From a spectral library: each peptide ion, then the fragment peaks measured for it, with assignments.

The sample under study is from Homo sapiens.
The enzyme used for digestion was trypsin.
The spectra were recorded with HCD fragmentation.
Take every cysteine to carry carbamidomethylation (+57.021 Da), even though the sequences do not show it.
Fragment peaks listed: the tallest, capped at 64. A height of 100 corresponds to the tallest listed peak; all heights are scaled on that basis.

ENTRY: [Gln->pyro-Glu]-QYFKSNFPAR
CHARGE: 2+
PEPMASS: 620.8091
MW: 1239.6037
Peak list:
1) 115.087 <17>
2) 120.081 <35> (imm. F)
3) 129.102 <59>
4) 130.087 <5>
5) 131.027 <2>
6) 143.082 <16>
7) 147.113 <9>
8) 175.119 <13> (y1)
9) 181.061 <4>
10) 194.031 <5>
11) 200.102 <5>
12) 202.082 <5> (internal SN)
13) 216.098 <21>
14) 231.097 <6>
15) 233.165 <3>
16) 246.156 <3> (y2)
17) 246.181 <8>
18) 247.108 <6> (a2)
19) 251.051 <3>
20) 276.171 <15> (internal FK)
21) 279.047 <3>
22) 326.181 <7> (y3-NH3)
23) 329.182 <2>
24) 343.209 <27> (y3)
25) 361.245 <3>
26) 372.150 <3>
27) 376.150 <4>
28) 394.073 <4>
29) 401.715 <3> (y7-NH3++)
30) 410.227 <20> (y7++)
31) 459.292 <4>
32) 483.761 <9> (y8++)
33) 490.278 <17> (y4)
34) 560.339 <10>
35) 577.260 <3>
36) 587.293 <3> (y5-NH3)
37) 591.256 <4>
38) 601.279 <4>
39) 604.321 <25> (y5)
40) 611.803 <5> (prec-H2O++)
41) 612.299 <12> (prec-NH3++)
42) 637.299 <8> (b5)
43) 658.414 <7>
44) 673.339 <5> (y6-H2O)
45) 674.330 <4> (y6-NH3)
46) 691.352 <100> (y6)
47) 707.409 <14>
48) 751.339 <3> (b6)
49) 765.878 <7>
50) 766.378 <8>
51) 802.420 <3> (y7-NH3)
52) 819.447 <20> (y7)
53) 822.435 <30>
54) 822.919 <6>
55) 855.301 <3>
56) 892.468 <3>
57) 966.511 <3> (y8)
58) 1043.454 <6>
59) 1096.487 <3>
60) 1097.489 <3>
61) 1100.476 <33>
62) 1124.542 <3>
63) 1125.557 <4>
64) 1171.516 <3>
END
Confidence: confident

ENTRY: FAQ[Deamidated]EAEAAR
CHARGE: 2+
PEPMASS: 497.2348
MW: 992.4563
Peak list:
1) 111.044 <3>
2) 120.081 <100> (imm. F)
3) 129.102 <7>
4) 130.086 <2>
5) 136.075 <2>
6) 147.112 <2>
7) 155.081 <4>
8) 158.092 <2> (y1-NH3)
9) 173.092 <4> (internal AQ[Deamidated]-CO)
10) 175.119 <13> (y1)
11) 183.076 <1>
12) 191.117 <54> (a2)
13) 195.076 <2>
14) 201.087 <11> (internal AQ[Deamidated])
15) 212.102 <1>
16) 213.086 <2>
17) 219.112 <26> (b2)
18) 229.128 <2> (y2-NH3)
19) 231.097 <2> (internal Q[Deamidated]E-CO)
20) 241.081 <6> (internal Q[Deamidated]E-H2O)
21) 246.156 <5> (y2)
22) 259.091 <3> (internal Q[Deamidated]E)
23) 272.122 <2> (internal AEA)
24) 300.165 <2> (y3-NH3)
25) 312.118 <4> (internal AQ[Deamidated]E-H2O)
26) 317.192 <20> (y3)
27) 330.129 <3> (internal AQ[Deamidated]E)
28) 348.155 <3> (b3)
29) 428.223 <3> (y4-H2O)
30) 446.235 <13> (y4)
31) 510.264 <2>
32) 517.272 <25> (y5)
33) 628.305 <4> (y6-H2O)
34) 646.314 <21> (y6)
35) 723.377 <3>
36) 757.345 <7> (y7-H2O)
37) 775.357 <33> (y7)
38) 846.394 <11> (y8)
END
Confidence: confident

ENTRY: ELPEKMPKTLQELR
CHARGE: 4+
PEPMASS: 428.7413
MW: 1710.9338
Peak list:
1) 101.071 <7> (imm. Q)
2) 102.055 <11> (a1)
3) 104.053 <12> (imm. M)
4) 110.072 <6>
5) 115.087 <4>
6) 116.071 <6>
7) 129.066 <10>
8) 129.102 <100>
9) 141.066 <10>
10) 142.123 <7>
11) 147.113 <5>
12) 152.107 <7>
13) 156.113 <4>
14) 158.093 <9> (y1-NH3)
15) 169.134 <9>
16) 170.118 <4>
17) 175.119 <35> (y1)
18) 187.144 <20>
19) 197.129 <63>
20) 199.108 <28> (internal PE-CO)
21) 201.124 <8>
22) 215.139 <49> (a2)
23) 225.124 <5> (b2-H2O)
24) 226.155 <33> (internal PK)
25) 227.103 <27> (internal PE)
26) 229.625 <4>
27) 240.134 <17> (internal EK-H2O)
28) 258.145 <6> (internal EK)
29) 271.176 <6> (y2-NH3)
30) 288.203 <49> (y2)
31) 299.845 <7>
32) 310.214 <6>
33) 321.225 <7>
34) 327.203 <5> (internal PKT)
35) 337.186 <5> (internal PEK-H2O)
36) 355.197 <23> (internal PEK)
37) 357.196 <4> (internal KMP)
38) 359.029 <5>
39) 388.709 <5>
40) 389.180 <5>
41) 399.235 <7> (y3-H2O)
42) 406.720 <6>
43) 417.246 <27> (y3)
44) 444.266 <5> (y7++)
45) 463.263 <6>
46) 468.226 <7>
47) 483.792 <4> (y8-H2O++)
48) 484.287 <5> (y8-NH3++)
49) 486.237 <11> (internal PEKM)
50) 492.795 <14> (y8++)
51) 510.269 <6>
52) 528.278 <23> (y4-NH3)
53) 545.305 <19> (y4)
54) 623.350 <5>
55) 640.443 <4>
56) 641.445 <10>
57) 658.388 <18> (y5)
58) 710.357 <4> (b6-H2O)
59) 741.422 <6> (y6-H2O)
60) 742.408 <13> (y6-NH3)
61) 759.435 <35> (y6)
62) 887.534 <8> (y7)
63) 967.564 <6> (y8-NH3)
64) 984.584 <22> (y8)
END
Confidence: confident

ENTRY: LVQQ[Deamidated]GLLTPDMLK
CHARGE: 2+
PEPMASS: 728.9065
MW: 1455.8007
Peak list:
1) 129.102 <13> (y1-H2O)
2) 130.086 <14> (y1-NH3)
3) 147.113 <26> (y1)
4) 175.072 <12>
5) 181.098 <11>
6) 185.056 <7>
7) 185.165 <53> (a2)
8) 203.066 <8>
9) 209.092 <46>
10) 213.160 <31> (b2)
11) 228.134 <9> (internal VQ)
12) 240.098 <15>
13) 258.109 <25> (internal QQ[Deamidated])
14) 260.197 <9> (y2)
15) 297.120 <11>
16) 300.083 <18>
17) 310.177 <35>
18) 315.130 <7> (internal QQ[Deamidated]G)
19) 318.093 <14>
20) 324.119 <40>
21) 341.219 <25> (b3)
22) 344.129 <7> (internal PDM)
23) 346.176 <6>
24) 382.209 <9>
25) 383.195 <16>
26) 391.237 <20> (y3)
27) 393.141 <8>
28) 395.231 <6>
29) 410.204 <11>
30) 411.149 <6>
31) 411.195 <16>
32) 423.260 <18>
33) 428.215 <6> (internal QQ[Deamidated]GL)
34) 459.264 <7>
35) 470.264 <6> (b4)
36) 506.268 <7> (y4)
37) 508.168 <38>
38) 523.288 <7>
39) 524.273 <17>
40) 526.178 <53>
41) 527.283 <10> (b5)
42) 558.260 <6>
43) 570.328 <8>
44) 595.344 <9>
45) 603.317 <100> (y5)
46) 613.829 <11> (y11-H2O++)
47) 622.333 <9>
48) 623.345 <7> (b6-NH3)
49) 640.370 <13> (b6)
50) 689.238 <6>
51) 704.365 <94> (y6)
52) 753.453 <9> (b7)
53) 768.431 <90>
54) 799.440 <7> (y7-H2O)
55) 817.449 <73> (y7)
56) 930.532 <19> (y8)
57) 931.501 <41>
58) 987.554 <53> (y9)
59) 1046.520 <8>
60) 1098.585 <10> (y10-H2O)
61) 1116.607 <23> (y10)
62) 1227.640 <9> (y11-NH3)
63) 1244.661 <13> (y11)
64) 1245.635 <9>
END
Confidence: confident